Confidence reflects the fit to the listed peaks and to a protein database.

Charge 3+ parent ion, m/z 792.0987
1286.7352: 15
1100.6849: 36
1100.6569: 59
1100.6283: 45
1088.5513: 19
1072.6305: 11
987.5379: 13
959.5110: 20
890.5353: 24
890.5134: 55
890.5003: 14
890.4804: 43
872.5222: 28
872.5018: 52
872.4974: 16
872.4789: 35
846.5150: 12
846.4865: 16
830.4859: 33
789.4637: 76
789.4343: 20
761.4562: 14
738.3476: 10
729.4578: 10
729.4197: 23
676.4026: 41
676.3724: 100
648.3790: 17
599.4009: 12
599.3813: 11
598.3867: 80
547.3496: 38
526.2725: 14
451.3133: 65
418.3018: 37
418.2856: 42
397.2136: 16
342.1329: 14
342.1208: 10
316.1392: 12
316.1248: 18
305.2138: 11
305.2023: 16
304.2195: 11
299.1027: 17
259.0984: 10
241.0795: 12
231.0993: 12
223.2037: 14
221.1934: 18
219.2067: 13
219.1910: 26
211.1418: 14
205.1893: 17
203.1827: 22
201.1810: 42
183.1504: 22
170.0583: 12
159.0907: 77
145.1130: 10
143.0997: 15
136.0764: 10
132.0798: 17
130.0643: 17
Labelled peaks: y1+ +K[iTRAQ8plex] (451.31); y2+ +F (598.39); y3+ +M (729.42); y4+ +T (830.49); y5+ +E (959.51); y6+ +E (1088.55); b1+ +[iTRAQ8plex]-I (418.30); b2+ +E (547.35); b3+ +E (676.37); b4+ +I (789.46); b5+ +T (890.51); b7+ +PL (1100.66); b8+ +W (1286.74); b5-H2O+ (872.50); a3+ (648.38); internal PL-CO (183.15); internal PL (211.14); internal ET (231.10); immonium W (159.09); intact tag (305.21)
ID: [iTRAQ8plex]-IEEITPLWEETMFK[iTRAQ8plex] (very strong, 99%)
Mods: an iTRAQ 8-plex tag on the N-terminus and an iTRAQ 8-plex tag on K14
Formula: C96[13C]14H172N22[15N]2O31S
Precursor mass error: -0.4 ppm
Bonds covered: 12 of 13
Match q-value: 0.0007
Protein match: WDFY family member 4 (WDFY4, A0ABI7WG71)
Residues: 2158-2171
Species: Felis catus
Neutral mass: 2373.274 Da
Stretches of unproven order: P6-L7

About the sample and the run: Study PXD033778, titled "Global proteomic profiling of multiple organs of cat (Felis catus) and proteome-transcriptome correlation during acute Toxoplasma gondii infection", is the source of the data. Source species: Felis catus. Recorded for this sample: time: 7 days post-infection. Proteolysis was carried out with trypsin. Tandem mass spectra were obtained on TripleTOF 5600.